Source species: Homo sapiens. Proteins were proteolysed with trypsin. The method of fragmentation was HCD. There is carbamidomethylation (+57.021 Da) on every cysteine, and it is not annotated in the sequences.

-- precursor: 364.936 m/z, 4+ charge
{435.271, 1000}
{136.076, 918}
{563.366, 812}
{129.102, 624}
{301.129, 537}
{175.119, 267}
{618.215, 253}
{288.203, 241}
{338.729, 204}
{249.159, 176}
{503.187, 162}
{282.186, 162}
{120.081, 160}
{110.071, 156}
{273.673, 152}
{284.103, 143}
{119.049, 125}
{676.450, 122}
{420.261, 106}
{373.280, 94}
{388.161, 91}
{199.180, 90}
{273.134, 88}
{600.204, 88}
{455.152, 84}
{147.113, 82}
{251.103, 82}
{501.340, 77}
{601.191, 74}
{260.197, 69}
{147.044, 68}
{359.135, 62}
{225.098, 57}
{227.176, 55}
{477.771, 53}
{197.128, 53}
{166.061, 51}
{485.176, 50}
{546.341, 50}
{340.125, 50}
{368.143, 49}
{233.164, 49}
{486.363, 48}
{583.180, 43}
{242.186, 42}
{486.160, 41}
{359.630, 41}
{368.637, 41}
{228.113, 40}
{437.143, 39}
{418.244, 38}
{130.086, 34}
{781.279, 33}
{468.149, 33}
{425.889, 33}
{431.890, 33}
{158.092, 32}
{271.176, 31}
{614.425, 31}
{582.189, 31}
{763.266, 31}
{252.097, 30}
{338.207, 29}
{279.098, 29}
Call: YHSDDYIKFLR (0.99)
Calculated monoisotopic mass: 1455.7147 Da
Matched intensity: 72%
Bond coverage: 10 of 10
Measured neutral mass: 1455.715 Da
Assigned peaks:
110.07 → Imm-H
120.08 → Imm-F
136.08 → Imm-Y
158.09 → y1-NH3
175.12 → y1
225.10 → int(HS)
242.19 → int(IK)
251.10 → int(DY-CO)
252.10 → b4²⁺
271.18 → y2-NH3
273.13 → a2
273.67 → y4-NH3²⁺
279.10 → int(DY)
282.19 → y4²⁺
288.20 → y2
301.13 → b2
338.73 → y5²⁺
340.13 → int(HSD)
388.16 → b3
418.24 → y3-NH3
420.26 → y6²⁺
431.89 → y10³⁺
435.27 → y3
455.15 → int(HSDD)
477.77 → y7²⁺
485.18 → b4-H2O
503.19 → b4
546.34 → y4-NH3
563.37 → y4
600.20 → b5-H2O
618.22 → b5
676.45 → y5
763.27 → b6-H2O
781.28 → b6